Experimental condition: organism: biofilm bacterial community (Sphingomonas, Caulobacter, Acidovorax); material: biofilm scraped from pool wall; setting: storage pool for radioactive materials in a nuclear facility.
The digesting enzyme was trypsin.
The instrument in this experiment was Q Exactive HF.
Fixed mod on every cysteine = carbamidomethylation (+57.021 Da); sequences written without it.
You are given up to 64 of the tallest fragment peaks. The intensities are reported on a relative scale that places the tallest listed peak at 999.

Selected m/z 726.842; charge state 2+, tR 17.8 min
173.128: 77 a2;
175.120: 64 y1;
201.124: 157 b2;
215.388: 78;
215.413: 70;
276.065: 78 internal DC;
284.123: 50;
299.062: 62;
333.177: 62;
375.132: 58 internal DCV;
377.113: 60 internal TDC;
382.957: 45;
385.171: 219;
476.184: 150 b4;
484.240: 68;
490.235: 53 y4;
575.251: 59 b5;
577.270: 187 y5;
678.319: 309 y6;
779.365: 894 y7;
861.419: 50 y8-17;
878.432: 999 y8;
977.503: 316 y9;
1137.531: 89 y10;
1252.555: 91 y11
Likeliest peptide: VTDCVVTTSSNNR
Chance of being right: 99%
Could also be: nothing close
Formula: C56H97N19O24S | Theoretical neutral mass: 1451.6675 Da | Matched intensity: 85% | Bond coverage: 9 of 12 | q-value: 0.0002 | Precursor neutral mass: 1451.669 Da | Stretches of unproven order: V1-T2, S10-N12